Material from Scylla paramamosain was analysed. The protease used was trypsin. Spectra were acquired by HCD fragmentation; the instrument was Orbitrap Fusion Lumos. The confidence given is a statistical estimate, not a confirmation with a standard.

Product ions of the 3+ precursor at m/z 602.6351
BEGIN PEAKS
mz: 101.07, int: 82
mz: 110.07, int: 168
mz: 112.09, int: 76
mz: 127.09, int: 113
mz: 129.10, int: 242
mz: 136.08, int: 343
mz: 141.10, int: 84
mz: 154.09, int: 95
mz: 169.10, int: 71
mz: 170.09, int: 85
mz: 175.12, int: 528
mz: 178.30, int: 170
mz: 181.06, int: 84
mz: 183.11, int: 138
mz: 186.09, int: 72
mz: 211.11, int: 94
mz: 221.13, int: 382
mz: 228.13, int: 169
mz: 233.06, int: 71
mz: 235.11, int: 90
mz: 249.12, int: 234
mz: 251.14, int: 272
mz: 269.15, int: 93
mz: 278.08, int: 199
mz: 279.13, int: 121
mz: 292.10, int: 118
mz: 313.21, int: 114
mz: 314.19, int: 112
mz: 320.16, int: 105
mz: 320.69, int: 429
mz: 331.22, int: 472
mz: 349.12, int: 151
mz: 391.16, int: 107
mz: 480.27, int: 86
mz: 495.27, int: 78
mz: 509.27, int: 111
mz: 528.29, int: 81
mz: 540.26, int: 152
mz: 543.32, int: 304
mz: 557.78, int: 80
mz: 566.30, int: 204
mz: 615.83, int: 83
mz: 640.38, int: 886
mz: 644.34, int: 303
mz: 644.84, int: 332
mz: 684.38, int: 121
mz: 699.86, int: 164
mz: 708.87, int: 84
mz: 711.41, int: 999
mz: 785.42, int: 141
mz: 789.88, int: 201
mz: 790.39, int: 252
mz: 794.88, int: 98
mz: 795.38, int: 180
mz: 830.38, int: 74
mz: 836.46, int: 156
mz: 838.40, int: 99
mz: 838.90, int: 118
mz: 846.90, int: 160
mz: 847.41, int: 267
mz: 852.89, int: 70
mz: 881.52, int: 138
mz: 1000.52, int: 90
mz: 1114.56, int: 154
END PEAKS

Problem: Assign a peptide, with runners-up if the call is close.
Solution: {"INM(+31.99)QGVNSQTGVVDRR": 0.90}

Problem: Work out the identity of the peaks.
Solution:
101.07: immonium Q
112.09: immonium R-NH3
175.12: y1
211.11: b2-NH3
228.13: b2
313.21: y2-H2O
314.19: y2-NH3
331.22: y2
349.12: int(M(+31.99)QG)
391.16: b3
509.27: y9²⁺
528.29: y4-NH3
557.78: y10-NH3²⁺
566.30: y10²⁺
615.83: y11²⁺
644.34: y12²⁺
644.84: y12²⁺ 13C
684.38: y6-NH3
699.86: y13-NH3²⁺
785.42: y7-NH3
789.88: y14²⁺
790.39: y14²⁺ 13C
838.40: y15-NH3²⁺
838.90: y15-NH3²⁺ 13C
846.90: y15²⁺
847.41: y15²⁺ 13C
1000.52: y9-NH3
1114.56: y10-NH3

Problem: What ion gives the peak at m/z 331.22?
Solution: m/z 331.22 is due to y2, that is, the last 2 residues (RR), charge 1+.